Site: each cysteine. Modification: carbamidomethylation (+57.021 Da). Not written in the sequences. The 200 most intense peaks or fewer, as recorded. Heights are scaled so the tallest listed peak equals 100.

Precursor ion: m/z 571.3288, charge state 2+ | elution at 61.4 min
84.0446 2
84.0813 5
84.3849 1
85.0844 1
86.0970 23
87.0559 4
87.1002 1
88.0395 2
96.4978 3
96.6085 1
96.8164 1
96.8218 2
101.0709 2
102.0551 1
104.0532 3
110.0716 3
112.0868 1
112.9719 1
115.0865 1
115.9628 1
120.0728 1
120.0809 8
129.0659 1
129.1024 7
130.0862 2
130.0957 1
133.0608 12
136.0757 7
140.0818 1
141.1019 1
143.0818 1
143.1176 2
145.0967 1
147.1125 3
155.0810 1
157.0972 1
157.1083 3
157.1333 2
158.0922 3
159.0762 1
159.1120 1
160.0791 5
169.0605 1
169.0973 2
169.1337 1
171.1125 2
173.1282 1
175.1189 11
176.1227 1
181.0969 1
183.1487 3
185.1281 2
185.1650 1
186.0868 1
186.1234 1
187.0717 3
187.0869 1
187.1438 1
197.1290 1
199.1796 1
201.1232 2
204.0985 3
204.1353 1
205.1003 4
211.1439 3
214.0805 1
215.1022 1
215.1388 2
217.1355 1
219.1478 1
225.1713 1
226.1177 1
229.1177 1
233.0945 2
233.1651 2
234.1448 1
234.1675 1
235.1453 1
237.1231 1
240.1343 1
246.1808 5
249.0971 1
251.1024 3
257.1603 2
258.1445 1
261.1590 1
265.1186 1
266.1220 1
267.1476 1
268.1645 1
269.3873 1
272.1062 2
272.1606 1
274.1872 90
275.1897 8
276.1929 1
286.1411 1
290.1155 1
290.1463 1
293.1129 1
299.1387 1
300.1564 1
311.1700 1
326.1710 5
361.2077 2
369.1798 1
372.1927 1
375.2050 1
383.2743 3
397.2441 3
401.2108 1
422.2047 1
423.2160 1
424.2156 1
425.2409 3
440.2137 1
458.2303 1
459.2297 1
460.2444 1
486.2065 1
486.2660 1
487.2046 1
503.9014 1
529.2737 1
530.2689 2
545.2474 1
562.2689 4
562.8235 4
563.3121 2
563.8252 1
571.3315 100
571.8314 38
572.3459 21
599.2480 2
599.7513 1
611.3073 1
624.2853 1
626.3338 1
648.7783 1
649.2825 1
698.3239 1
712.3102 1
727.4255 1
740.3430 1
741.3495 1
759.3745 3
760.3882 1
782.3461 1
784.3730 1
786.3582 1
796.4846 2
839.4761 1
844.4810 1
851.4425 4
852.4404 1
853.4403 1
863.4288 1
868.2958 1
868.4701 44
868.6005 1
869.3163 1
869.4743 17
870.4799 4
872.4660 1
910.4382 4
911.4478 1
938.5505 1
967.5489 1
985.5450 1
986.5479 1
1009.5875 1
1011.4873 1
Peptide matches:
#1 RIIPCLDVR (confidence 0.98)
Calculated mass: 1140.6437 Da; Matched intensity: 63%; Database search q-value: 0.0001; Protein: Imidazole glycerol phosphate synthase subunit HisF (hisF, P60665); Protein's organism: Escherichia coli
Peaks accounted for:
86.0970: L/I immonium
87.1002: L/I immonium isotope
88.0395: D immonium
112.0868: R-NH3 immonium
157.1083: y1-H2O
158.0922: y1-NH3
175.1189: y1
176.1227: y1 isotope
183.1487: int(IP-CO)
201.1232: int(LD-CO)
211.1439: int(IP)
215.1022: int(DV)
229.1177: int(LD)
257.1603: y2-NH3
274.1872: y2
275.1897: y2 isotope
276.1929: y2 2nd isotope
372.1927: y3-NH3
383.2743: b3
562.8235: parent-NH3^2+
571.3315: parent^2+
571.8314: parent^2+ isotope
759.3745: y6
851.4425: b7-NH3
852.4404: b7-NH3 isotope
868.4701: b7
869.4743: b7 isotope
870.4799: b7 2nd isotope
872.4660: y7
967.5489: b8
985.5450: y8
986.5479: y8 isotope

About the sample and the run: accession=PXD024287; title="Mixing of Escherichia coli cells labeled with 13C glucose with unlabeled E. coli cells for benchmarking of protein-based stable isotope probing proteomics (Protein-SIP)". Sample source (organism): Escherichia coli. Benchmark for protein-based stable isotope probing (Protein-SIP) algorithms. Escherichia coli was grown to near-complete labeling on M9 glucose in which 1% or 10% of the glucose was single-carbon (13C2) or fully labeled (13C1-6) 13C glucose, in triplicate cultures. Labeled cells were then mixed with unlabeled cells at fixed ratios (50% to 99% unlabeled) to test quantification of partial labeling. SDT lysis at 95 °C, FASP tryptic digestion; 400 ng peptides on a C18 precolumn and 50 cm PepMap C18 EASY-Spray column, 140 min gradient, Q Exactive Plus, MS1 resolution 70,000. Conditions of this sample: strain: K-12; material: cell pellet; medium: M9 minimal medium with glucose. The digestion used trypsin. Tandem mass spectra were obtained on Q Exactive Plus by means of HCD fragmentation.